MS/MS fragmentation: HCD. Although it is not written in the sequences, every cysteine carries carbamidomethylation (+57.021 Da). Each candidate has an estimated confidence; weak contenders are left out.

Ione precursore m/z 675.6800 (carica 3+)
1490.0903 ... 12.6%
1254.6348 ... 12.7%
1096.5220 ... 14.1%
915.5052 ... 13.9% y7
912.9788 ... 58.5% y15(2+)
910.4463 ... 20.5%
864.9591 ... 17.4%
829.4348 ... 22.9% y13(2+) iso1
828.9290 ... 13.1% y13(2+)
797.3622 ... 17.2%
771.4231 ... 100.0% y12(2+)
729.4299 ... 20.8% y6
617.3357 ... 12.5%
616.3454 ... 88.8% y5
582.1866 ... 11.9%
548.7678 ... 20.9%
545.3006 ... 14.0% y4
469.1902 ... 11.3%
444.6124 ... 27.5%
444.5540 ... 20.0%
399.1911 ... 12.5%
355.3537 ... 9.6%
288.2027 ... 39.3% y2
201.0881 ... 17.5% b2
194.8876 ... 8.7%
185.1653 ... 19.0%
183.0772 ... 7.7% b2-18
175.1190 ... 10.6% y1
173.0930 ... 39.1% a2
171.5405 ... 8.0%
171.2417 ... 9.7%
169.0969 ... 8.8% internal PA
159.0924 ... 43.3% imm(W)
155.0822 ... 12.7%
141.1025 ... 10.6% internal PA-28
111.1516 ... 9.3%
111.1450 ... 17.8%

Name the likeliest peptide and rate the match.
1) AEPADMRPEIWIAQELR, 0.99

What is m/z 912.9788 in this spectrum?
The peak at m/z 912.9788 is y15(2+): the last 15 residues (PADMRPEIWIAQELR), charge 2+.

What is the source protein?
Bcl-2-like protein 11 (BCL2L11, O43521), residues 137 to 153.